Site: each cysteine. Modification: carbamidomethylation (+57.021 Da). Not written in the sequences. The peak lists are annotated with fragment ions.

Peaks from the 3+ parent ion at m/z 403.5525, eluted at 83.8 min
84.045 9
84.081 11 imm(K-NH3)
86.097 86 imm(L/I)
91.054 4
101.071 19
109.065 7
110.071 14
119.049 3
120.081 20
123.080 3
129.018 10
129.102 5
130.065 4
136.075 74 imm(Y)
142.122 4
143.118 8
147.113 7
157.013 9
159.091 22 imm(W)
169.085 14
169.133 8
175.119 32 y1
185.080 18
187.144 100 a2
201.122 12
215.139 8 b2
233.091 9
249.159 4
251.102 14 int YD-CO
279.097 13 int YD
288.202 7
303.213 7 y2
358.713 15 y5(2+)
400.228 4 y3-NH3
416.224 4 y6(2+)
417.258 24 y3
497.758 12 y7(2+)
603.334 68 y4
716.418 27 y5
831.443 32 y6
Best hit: TLYDIWNKR
Match confidence: secure, 99%
Error: +0.6 ppm
Explained intensity: 73%
Bond coverage: 7 of 8
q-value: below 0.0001
Order not shown by the fragments: T1-L2

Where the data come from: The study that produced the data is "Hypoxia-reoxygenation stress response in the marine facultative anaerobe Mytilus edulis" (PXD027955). Sample: Mytilus edulis. Sample conditions: material: digestive gland mitochondria; extract: phosphoprotein enrichment; treatment: hypoxia-reoxygenation (10 min anoxia, 15 min reoxygenation). Enzyme used for proteolysis: trypsin. Instrument | Q Exactive.